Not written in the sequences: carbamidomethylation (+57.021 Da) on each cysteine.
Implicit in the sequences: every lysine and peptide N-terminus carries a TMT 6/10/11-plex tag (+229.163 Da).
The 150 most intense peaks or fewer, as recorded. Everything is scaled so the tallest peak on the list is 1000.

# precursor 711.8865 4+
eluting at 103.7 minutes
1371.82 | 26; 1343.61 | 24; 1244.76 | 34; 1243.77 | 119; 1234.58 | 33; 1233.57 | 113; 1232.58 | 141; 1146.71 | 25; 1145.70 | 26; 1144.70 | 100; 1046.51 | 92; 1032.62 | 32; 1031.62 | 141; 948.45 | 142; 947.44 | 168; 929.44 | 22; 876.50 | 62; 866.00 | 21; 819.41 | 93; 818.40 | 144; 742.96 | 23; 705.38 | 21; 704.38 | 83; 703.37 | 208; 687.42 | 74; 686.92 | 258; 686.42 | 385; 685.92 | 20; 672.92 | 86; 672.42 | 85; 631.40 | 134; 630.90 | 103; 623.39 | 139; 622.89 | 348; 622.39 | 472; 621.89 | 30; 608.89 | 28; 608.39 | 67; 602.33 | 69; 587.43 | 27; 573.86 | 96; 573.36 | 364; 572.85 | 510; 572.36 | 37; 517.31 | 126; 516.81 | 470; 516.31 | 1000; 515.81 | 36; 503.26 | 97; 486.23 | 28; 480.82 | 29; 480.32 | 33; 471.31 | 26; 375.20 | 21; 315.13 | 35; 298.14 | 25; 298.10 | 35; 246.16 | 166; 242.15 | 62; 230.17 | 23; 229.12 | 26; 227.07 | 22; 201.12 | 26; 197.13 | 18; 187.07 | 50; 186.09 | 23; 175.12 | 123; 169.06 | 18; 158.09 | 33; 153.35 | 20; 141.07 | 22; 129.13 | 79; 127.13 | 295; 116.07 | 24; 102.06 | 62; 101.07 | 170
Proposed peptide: KLESDLVQIQGEVEDTVQEAR
Assignment confidence: confident
Alternatives: -
Molecular formula: C116[13C]8H208N30[15N]2O43
Monoisotopic mass: 2843.5282 Da
Precursor mass error: -4.0 ppm
Cleavages seen: 16 of 20
Protein match: Myosin heavy chain 4 (myhc4, A2BGX6)
Position in protein: 1731-1751
Species: Danio rerio
Order taken from the database: L2-D5, G11-E12
Fragment annotation: 101.07 Imm-Q; 102.06 Imm-E; 127.13 reporter; 129.13 reporter; 158.09 y1-NH3; 169.06 internal GE-H2O; 175.12 y1; 186.09 internal QG; 187.07 internal GE; 201.12 internal TV; 229.12 internal DL; 230.17 intact tag; 242.15 internal QI; 246.16 y2; 315.13 internal QGE; 375.20 y3; 486.23 y4-NH3; 503.26 y4; 516.31 b5++; 516.81 b5++ isotope; 517.31 b5++ 2nd isotope; 572.85 b6++; 573.36 b6++ isotope; 573.86 b6++ 2nd isotope; 587.43 b1; 602.33 y5; 622.39 b7++; 622.89 b7++ isotope; 623.39 b7++ 2nd isotope; 686.42 b8++; 686.92 b8++ isotope; 687.42 b8++ 2nd isotope; 703.37 y6; 704.38 y6 isotope; 705.38 y6 2nd isotope; 742.96 b9++; 818.40 y7; 819.41 y7 isotope; 929.44 y8-H2O; 947.44 y8; 948.45 y8 isotope; 1031.62 b5; 1032.62 b5 isotope; 1046.51 y9; 1144.70 b6; 1145.70 b6 isotope; 1146.71 b6 2nd isotope; 1232.58 y11; 1233.57 y11 isotope; 1234.58 y11 2nd isotope; 1243.77 b7; 1343.61 y12-NH3; 1371.82 b8

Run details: The biological material was derived from Danio rerio. Recorded for this sample: material: testis; time: 21 days exposure. Digest: trypsin. MS used: Q Exactive.